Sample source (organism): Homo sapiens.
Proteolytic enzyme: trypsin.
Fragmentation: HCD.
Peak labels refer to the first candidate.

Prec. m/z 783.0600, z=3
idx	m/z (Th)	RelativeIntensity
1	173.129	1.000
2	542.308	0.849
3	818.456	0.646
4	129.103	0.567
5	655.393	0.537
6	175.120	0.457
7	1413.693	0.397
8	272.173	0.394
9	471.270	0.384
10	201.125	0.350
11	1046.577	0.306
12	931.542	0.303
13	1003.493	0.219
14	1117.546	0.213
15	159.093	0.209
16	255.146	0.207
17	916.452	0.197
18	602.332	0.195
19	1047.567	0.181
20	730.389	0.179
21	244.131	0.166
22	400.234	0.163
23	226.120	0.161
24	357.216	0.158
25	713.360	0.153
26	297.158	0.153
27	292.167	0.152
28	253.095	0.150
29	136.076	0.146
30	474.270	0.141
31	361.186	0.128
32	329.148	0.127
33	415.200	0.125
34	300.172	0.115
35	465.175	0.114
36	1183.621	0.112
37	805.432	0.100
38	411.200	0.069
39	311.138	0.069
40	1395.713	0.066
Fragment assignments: 136.076 -> imm. Y, 159.093 -> imm. W, 175.120 -> y1, 226.120 -> b2-H2O, 244.131 -> b2, 297.158 -> internal PAQ, 357.216 -> b3, 361.186 -> y3, 411.200 -> internal PAQN, 415.200 -> internal DLW, 474.270 -> y4, 542.308 -> b9-H2O++, 602.332 -> y5, 713.360 -> y6-NH3, 730.389 -> y6, 805.432 -> b6, 1003.493 -> y8, 1117.546 -> y9, 1413.693 -> y12
Peptide candidates:
  KDLWVYKPAQNSWQQLADR via the M+1 peak (85%)
Formula: C107H160N30O30; Calculated monoisotopic mass: 2345.1917 Da; Bonds covered: 11 of 18; Taxon: Homo sapiens